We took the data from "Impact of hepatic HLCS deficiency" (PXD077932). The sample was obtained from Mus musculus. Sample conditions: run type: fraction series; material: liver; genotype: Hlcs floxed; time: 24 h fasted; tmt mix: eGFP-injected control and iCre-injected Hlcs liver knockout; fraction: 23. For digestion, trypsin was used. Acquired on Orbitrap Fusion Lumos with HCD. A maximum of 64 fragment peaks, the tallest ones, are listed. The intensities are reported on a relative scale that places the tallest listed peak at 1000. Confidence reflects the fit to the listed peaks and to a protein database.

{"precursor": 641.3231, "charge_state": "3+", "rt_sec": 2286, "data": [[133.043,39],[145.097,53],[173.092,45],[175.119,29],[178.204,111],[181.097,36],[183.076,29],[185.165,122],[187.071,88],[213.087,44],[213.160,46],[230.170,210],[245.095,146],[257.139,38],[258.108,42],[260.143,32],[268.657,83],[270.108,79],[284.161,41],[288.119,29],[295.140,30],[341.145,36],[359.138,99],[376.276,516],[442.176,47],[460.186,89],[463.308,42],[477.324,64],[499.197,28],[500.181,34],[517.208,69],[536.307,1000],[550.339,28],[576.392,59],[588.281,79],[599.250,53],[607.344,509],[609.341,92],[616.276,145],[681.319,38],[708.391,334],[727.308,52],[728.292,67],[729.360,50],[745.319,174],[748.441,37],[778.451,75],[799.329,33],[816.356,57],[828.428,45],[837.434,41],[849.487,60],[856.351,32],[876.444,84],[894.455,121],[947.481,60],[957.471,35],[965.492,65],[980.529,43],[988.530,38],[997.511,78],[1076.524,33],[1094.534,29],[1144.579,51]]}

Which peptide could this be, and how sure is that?
VLPM[+15.9949]NTGVEAGETAC[+57.0215]K[+229.1629] (probable)

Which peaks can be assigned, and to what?
133.043: immonium C(cam), 145.097: int. TA-CO, 173.092: int. TA, 185.165: a2, 187.071: int. GE, 213.160: b2, 230.170: whole tag, 245.095: int. PM[+15.9949], 258.108: int. EAG, 260.143: y2-NH3++, 268.657: y2++, 270.108: int. GET-H2O, 288.119: int. GET, 359.138: int. PM[+15.9949]N, 376.276: y1, 460.186: int. PM[+15.9949]NT, 517.208: int. PM[+15.9949]NTG, 536.307: y2, 607.344: y3, 616.276: int. PM[+15.9949]NTGV, 708.391: y4, 729.360: b7, 828.428: b8, 837.434: y5, 876.444: y6-H2O, 894.455: y6, 947.481: y7-H2O, 957.471: b9, 965.492: y7, 1076.524: y8-H2O, 1094.534: y8

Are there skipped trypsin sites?
Count: 0.